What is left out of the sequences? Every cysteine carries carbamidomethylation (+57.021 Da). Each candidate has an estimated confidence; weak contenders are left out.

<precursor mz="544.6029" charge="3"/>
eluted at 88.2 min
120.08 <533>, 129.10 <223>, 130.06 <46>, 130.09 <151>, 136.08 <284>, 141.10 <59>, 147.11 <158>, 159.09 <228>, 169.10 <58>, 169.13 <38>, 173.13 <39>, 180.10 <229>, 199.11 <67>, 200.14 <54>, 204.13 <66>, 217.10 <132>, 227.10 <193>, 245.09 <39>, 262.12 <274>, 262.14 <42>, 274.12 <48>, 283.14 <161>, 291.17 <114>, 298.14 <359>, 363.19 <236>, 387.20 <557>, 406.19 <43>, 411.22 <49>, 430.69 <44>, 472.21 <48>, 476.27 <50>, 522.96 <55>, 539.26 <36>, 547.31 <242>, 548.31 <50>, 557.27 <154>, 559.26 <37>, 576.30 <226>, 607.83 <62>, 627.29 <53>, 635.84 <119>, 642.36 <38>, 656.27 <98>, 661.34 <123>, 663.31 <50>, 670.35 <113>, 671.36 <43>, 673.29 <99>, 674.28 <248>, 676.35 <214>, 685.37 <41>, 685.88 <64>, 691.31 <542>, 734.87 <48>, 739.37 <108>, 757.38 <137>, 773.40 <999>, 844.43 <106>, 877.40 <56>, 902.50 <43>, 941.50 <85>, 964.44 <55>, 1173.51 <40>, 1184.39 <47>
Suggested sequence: FNISN(deam)GGPAPEAITDK (high)
Modified residues: deamidation on N5
Elemental formula: C71H110N18O26
Calculated monoisotopic mass: 1630.7839 Da
Error: +1.8 ppm
Share of listed intensity explained: 64%
Bonds covered: 10 of 15
Observed mass: 1630.787 Da
Order taken from the database: F1-N2, I3-G7
Fragment annotation:
| m/z | ion |
|---|---|
| 120.08 | imm. F |
| 129.10 | y1-H2O |
| 130.09 | y1-NH3 |
| 141.10 | PA-CO internal |
| 147.11 | y1 |
| 169.10 | PA internal |
| 199.11 | PE-CO internal |
| 227.10 | PE internal |
| 245.09 | b2-NH3 |
| 262.12 | b2 |
| 262.14 | y2 |
| 283.14 | GGPA internal |
| 298.14 | APE internal |
| 363.19 | y3 |
| 387.20 | y7(2+) |
| 411.22 | PEAI internal |
| 476.27 | y4 |
| 547.31 | y5 |
| 559.26 | b5-H2O |
| 663.31 | a7 |
| 673.29 | b7-H2O |
| 674.28 | b7-NH3 |
| 676.35 | y6 |
| 691.31 | b7 |
| 773.40 | y7 |
| 844.43 | y8 |
| 941.50 | y9 |

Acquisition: Species sampled: Homo sapiens. Sample conditions: method: Q Exactive, LC-MS/MS. The proteins were cleaved with trypsin. Fragmentation type: HCD.